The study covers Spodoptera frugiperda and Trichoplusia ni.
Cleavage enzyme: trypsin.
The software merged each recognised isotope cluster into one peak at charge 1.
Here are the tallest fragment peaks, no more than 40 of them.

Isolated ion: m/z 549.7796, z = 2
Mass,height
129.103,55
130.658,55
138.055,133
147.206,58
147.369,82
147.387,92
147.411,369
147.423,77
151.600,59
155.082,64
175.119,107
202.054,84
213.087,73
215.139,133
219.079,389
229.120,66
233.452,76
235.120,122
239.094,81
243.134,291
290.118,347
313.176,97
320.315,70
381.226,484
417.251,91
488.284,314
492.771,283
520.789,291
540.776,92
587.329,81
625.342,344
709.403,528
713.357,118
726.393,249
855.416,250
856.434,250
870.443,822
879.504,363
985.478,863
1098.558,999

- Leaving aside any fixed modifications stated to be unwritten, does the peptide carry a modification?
  The answer is no.

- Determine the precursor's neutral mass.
  1097.545 Da, from (m/z − 1.00728) × 2.

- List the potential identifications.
  LDGSTHALER [0.99]

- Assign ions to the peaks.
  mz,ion
175.12,y(1)
417.25,y(3)
488.28,y(4)
625.34,y(5)
313.18,y(5)++
726.39,y(6)
870.44,y(8)
985.48,y(9)
229.12,b(2)
540.78,precursor-H2O++
1098.56,precursor

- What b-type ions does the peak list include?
  b2.

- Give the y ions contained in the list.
  y1, y3, y4, y5, y6, y8 and y9.

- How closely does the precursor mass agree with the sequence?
  A theoretical m/z of 549.7805 puts the error at -1.7 ppm.

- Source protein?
  SFRICE_002432 (SFRICE_002432, A0A2H1VAT6, Spodoptera frugiperda), residues 1580 to 1589 (other genes whose proteins hold it: 2).